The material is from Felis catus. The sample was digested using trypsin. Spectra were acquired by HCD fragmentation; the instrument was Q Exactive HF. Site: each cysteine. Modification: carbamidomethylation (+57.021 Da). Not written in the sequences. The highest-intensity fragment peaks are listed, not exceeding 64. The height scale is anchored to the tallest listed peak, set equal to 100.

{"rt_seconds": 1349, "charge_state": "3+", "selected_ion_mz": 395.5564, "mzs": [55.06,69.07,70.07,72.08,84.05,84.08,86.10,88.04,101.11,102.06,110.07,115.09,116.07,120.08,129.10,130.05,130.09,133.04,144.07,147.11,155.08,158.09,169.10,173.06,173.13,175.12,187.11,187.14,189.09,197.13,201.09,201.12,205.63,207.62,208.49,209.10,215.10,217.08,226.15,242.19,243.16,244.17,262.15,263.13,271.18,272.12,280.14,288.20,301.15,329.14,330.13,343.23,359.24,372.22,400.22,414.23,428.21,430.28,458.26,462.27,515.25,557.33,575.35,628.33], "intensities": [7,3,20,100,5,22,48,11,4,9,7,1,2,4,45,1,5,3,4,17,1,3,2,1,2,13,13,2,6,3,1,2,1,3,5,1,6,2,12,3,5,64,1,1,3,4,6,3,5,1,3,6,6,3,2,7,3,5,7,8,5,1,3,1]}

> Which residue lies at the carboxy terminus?
Lysine, written K.

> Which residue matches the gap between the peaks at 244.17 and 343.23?
It works out to 99.06, which fits valine (V) (residue mass 99.07).

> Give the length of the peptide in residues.
11 residues long.

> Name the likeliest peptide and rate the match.
IKGDVDVDVPK (prob. 99%)

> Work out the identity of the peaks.
147.11 y1+ +K, 244.17 y2+ +P, 343.23 y3+ +V, 458.26 y4+ +D, 557.33 y5+ +V, 242.19 b2+ +IK, 414.23 b4+ +GD, 207.62 b4++, 628.33 b6+ +VD, 129.10 y1-H2O+, 130.09 y1-NH3+, 226.15 y2-H2O+, 173.06 int. GD, 187.11 int. DV-CO, 197.13 int. VP, 215.10 int. DV, 272.12 int. GDV, 301.15 int. KGD, 330.13 int. DVD, 400.22 int. KGDV, 70.07 P immonium, 72.08 V immonium, 84.08 K-NH3 immonium, 86.10 L/I immonium, 88.04 D immonium, 101.11 K immonium

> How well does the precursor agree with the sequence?
From the calculated m/z, 395.5556, an error of +2.1 ppm follows.